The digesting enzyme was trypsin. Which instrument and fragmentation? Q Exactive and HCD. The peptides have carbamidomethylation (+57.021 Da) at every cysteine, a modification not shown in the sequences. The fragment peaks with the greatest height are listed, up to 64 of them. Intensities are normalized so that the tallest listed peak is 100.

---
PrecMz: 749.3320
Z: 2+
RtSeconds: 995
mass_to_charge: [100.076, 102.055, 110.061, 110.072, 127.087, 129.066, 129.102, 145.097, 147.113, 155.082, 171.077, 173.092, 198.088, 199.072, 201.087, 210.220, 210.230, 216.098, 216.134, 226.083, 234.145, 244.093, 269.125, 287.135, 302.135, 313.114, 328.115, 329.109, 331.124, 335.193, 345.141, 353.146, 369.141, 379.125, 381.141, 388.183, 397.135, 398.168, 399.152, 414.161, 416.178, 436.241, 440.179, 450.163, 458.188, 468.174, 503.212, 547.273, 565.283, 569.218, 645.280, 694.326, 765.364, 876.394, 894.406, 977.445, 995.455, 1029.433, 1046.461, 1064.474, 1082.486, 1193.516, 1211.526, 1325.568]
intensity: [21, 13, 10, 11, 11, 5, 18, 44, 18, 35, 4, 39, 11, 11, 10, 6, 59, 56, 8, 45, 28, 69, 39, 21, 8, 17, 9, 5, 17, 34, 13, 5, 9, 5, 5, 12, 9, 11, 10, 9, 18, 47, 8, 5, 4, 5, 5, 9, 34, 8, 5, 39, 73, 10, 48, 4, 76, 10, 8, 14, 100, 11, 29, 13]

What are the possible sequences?
ATNESTEAEETTSK
Conf.: 99%

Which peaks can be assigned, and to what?
m/z 102.06: Imm-E
m/z 129.10: y_1-H2O
m/z 145.10: a_2
m/z 147.11: y_1
m/z 155.08: b_2-H2O
m/z 173.09: b_2
m/z 198.09: TN-H2O internal
m/z 201.09: EA internal
m/z 216.10: TN internal
m/z 216.13: y_2-H2O
m/z 226.08: NE-H2O internal
m/z 234.15: y_2
m/z 244.09: NE internal
m/z 269.13: b_3-H2O
m/z 287.14: b_3
m/z 302.14: TEA internal
m/z 313.11: NES-H2O internal
m/z 331.12: NES internal
m/z 335.19: y_3
m/z 345.14: TNE internal
m/z 388.18: a_4
m/z 398.17: b_4-H2O
m/z 399.15: b_4-NH3
m/z 416.18: b_4
m/z 436.24: y_4
m/z 503.21: b_5
m/z 547.27: y_5-H2O
m/z 565.28: y_5
m/z 694.33: y_6
m/z 765.36: y_7
m/z 876.39: y_8-H2O
m/z 894.41: y_8
m/z 977.45: y_9-H2O
m/z 995.46: y_9
m/z 1064.47: y_10-H2O
m/z 1082.49: y_10
m/z 1193.52: y_11-H2O
m/z 1211.53: y_11
m/z 1325.57: y_12